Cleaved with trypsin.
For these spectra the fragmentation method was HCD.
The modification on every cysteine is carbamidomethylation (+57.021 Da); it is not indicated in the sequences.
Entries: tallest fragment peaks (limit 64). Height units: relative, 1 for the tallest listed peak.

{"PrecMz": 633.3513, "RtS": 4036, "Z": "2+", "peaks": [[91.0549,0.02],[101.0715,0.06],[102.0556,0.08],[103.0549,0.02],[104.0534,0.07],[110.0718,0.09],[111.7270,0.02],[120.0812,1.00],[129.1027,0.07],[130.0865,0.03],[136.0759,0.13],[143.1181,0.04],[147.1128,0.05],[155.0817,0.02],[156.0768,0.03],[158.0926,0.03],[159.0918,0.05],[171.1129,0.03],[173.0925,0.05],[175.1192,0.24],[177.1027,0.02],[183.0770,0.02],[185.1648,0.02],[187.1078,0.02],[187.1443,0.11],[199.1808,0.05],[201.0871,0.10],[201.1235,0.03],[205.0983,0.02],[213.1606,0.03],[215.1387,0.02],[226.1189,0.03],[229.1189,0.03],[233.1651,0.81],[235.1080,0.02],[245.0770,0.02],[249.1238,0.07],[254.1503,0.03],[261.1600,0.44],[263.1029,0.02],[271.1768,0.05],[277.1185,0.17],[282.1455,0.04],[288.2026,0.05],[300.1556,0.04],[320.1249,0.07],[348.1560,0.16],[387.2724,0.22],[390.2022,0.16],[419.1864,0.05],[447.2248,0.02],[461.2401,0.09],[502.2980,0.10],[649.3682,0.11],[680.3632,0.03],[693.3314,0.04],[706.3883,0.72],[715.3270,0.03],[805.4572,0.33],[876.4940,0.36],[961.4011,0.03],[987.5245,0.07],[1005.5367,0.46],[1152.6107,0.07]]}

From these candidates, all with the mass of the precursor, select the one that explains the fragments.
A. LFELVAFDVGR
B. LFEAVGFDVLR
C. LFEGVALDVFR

Candidate B, LFEAVGFDVLR. b and y ions matched to peaks: 6 for A, 13 for B and 8 for C.

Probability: 99%
Annotation: immonium F (120.0812), a2 (233.1651), y6 (706.3883), y9 (1005.5367), b2 (261.1600), y8 (876.4940), y7 (805.4572), y1 (175.1192), y3 (387.2724), internal FE (277.1185), internal FEA (348.1560), b3 (390.2022), y5 (649.3682), y4 (502.2980), internal EA (201.0871), b4 (461.2401), immonium E (102.0556), internal GFD (320.1249), y9-H2O (987.5245), internal FE-CO (249.1238), y10 (1152.6107), y2 (288.2026), y2-NH3 (271.1768), internal EA-CO (173.0925), internal EAV (300.1556), internal AV-CO (143.1181), internal EAV-H2O (282.1455), y1-NH3 (158.0926), internal VL (213.1606), internal AV (171.1129), internal EA-H2O (183.0770), internal FEAV (447.2248), internal FD-CO (235.1080), internal FD (263.1029), internal GF (205.0983), internal VL-CO (185.1648), internal GF-CO (177.1027)